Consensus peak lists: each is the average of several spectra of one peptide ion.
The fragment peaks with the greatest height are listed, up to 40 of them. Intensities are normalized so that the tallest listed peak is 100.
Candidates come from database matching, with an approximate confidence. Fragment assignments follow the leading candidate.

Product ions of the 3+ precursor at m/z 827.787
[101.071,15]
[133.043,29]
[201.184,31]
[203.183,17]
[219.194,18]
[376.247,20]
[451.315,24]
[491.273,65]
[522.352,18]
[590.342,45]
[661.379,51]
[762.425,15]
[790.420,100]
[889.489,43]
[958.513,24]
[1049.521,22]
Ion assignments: 451.315 y(1), 522.352 y(2), 376.247 b(1), 491.273 b(2), 590.342 b(3), 661.379 b(4), 790.420 b(5), 889.489 b(6), 1049.521 b(7), 762.425 y(4)-H2O, 101.071 imm. Q, 133.043 imm. C(cam)
ID: [iTRAQ8plex]-ADVAEVC[Carbamidomethyl]VQALQLEEAK[iTRAQ8plex] [99%]
Monoisotopic mass: 2480.3406 Da
Matched intensity: 83%
Taxon: Arabidopsis thaliana
Order taken from the database: V8-E15

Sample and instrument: The specimen is from Arabidopsis thaliana. Fragmentation method: HCD.